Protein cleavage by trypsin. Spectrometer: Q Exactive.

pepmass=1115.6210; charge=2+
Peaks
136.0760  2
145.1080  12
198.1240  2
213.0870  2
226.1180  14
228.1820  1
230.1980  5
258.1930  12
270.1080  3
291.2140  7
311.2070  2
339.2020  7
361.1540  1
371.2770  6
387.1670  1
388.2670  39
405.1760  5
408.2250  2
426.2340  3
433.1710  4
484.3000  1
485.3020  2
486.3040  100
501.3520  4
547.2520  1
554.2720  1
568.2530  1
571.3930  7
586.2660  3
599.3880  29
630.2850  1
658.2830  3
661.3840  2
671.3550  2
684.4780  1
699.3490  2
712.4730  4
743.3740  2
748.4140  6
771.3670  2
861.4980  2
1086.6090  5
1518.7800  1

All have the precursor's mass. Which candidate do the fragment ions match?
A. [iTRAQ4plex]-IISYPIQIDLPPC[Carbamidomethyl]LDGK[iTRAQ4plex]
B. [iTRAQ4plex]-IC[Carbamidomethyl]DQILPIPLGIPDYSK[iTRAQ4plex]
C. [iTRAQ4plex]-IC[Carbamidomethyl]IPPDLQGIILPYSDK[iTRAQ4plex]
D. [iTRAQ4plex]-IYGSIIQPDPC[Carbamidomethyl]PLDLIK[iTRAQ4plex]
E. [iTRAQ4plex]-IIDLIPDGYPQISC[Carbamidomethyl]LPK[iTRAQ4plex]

[iTRAQ4plex]-IIDLIPDGYPQISC[Carbamidomethyl]LPK[iTRAQ4plex] (E).

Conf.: 0.99
Ion assignments:
- 136.0760: immonium Y
- 145.1080: tag ion
- 198.1240: internal-PQ-CO
- 213.0870: internal-PD
- 226.1180: internal-PQ
- 230.1980: a1+
- 258.1930: b1+
- 270.1080: internal-PDG
- 291.2140: y1+
- 339.2020: internal-PQI
- 361.1540: internal-ISC[Carbamidomethyl]
- 371.2770: b2+
- 388.2670: y2+
- 426.2340: internal-PQIS
- 433.1710: internal-PDGY
- 486.3040: b3+
- 501.3520: y3+
- 571.3930: a4+
- 586.2660: internal-PQISC[Carbamidomethyl]
- 599.3880: b4+
- 658.2830: internal-PDGYPQ
- 661.3840: y4+
- 684.4780: a5+
- 699.3490: internal-PQISC[Carbamidomethyl]L
- 712.4730: b5+
- 748.4140: y5+
- 861.4980: y6+
- 1086.6090: y8+
- 1518.7800: y12+